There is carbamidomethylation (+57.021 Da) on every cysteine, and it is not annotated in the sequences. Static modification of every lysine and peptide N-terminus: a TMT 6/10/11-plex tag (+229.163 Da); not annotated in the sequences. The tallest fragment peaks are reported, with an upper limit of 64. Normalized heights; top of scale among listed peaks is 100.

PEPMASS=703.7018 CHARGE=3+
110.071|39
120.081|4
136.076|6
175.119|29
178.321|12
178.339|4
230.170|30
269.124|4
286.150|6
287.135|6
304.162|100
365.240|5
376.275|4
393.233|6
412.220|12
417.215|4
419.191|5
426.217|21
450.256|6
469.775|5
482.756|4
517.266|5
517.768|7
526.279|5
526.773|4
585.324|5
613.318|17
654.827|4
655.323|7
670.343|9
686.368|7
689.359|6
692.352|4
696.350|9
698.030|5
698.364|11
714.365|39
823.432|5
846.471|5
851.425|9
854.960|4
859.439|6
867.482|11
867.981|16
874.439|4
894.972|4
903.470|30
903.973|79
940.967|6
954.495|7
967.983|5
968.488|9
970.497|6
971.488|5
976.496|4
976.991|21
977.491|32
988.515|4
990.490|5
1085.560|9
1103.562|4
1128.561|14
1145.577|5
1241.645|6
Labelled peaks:
| m/z | ion |
|---|---|
| 175.119 | y1 +R |
| 304.162 | y2 +E |
| 419.191 | y3 +D |
| 1145.577 | y10 |
| 698.364 | y12++ +HL |
| 393.233 | b1 +Y |
| 450.256 | b2 +G |
| 613.318 | b3 +Y |
| 714.365 | b4 +T |
| 851.425 | b5 +H |
| 426.217 | b5++ |
| 482.756 | b6++ +L |
| 526.279 | b7++ +S |
| 654.827 | b10++ +AGE |
| 903.470 | b14++ |
| 967.983 | b15++ +E |
| 286.150 | y2-H2O |
| 287.135 | y2-NH3 |
| 970.497 | y8-NH3 |
| 1128.561 | y10-NH3 |
| 1241.645 | y11-NH3 |
| 689.359 | y12-H2O++ |
| 696.350 | b4-H2O |
| 417.215 | b5-H2O++ |
| 517.266 | b7-H2O++ |
| 894.972 | b14-NH3++ |
| 365.240 | a1 |
| 585.324 | a3 |
| 686.368 | a4 |
| 823.432 | a5 |
| 698.030 | p-NH3+++ |
| 110.071 | immonium H |
| 136.076 | immonium Y |
| 230.170 | intact tag |
| 968.488 | b15++ isotope |
Peptide candidates: {"YGYTHLSAGELLRDER": "99%"}
Modifications: only the fixed ones; Calculated monoisotopic mass: 2108.0854 Da; Share of listed intensity explained: 61%; Taxon: Homo sapiens; Observed mass: 2108.084 Da; Order not shown by the fragments: A8-E10, L11-R13

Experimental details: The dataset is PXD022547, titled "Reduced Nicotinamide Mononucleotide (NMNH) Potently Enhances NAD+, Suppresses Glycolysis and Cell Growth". Origin (species): Homo sapiens. The sample: material: cultured cells. The digesting enzyme was trypsin. The mass spectrometer used was Orbitrap Fusion Lumos, with HCD as the fragmentation method.